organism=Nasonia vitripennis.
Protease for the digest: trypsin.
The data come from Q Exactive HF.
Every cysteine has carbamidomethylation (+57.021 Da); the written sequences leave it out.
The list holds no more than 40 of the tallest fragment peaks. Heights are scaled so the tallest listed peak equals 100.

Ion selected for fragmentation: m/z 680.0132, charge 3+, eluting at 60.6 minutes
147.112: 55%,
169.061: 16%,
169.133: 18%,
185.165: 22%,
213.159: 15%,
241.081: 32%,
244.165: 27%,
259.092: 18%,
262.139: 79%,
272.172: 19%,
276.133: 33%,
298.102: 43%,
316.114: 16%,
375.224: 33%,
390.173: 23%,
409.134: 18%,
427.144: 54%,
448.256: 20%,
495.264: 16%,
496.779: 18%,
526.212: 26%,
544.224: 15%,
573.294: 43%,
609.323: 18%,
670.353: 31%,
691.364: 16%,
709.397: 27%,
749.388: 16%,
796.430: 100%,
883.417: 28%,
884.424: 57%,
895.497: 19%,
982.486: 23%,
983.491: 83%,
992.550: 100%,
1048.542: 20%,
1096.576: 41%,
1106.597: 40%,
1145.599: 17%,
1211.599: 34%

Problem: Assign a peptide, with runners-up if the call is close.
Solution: EGEEVIFQNPVSTINHPK
Reliability: 99%

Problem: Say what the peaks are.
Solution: y1 at 147.112, y2 at 244.165, y4 at 495.264, y6 at 709.397, y7 at 796.430, y8 at 895.497, y8++ at 448.256, y9 at 992.550, y9++ at 496.779, y10 at 1106.597, y12++ at 691.364, b3 at 316.114, b5 at 544.224, b2-H2O at 169.061, b3-H2O at 298.102, b4-H2O at 427.144, b5-H2O at 526.212, internal VI-CO at 185.165, internal VI at 213.159, internal EE-H2O at 241.081, internal EE at 259.092, internal FQ at 276.133

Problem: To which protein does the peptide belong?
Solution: Dynein heavy chain, cytoplasmic (A0A7M7QMQ3), residues 1681 to 1698; number of other genes with the same peptide: 5.

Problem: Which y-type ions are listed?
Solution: y1, y2, y4, y6, y7, y8, y9, y10 and y12.

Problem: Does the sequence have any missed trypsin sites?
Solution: None were missed.

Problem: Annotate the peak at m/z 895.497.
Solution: That's y8 at m/z 895.497, in other words the last 8 residues (VSTINHPK), charge 1+.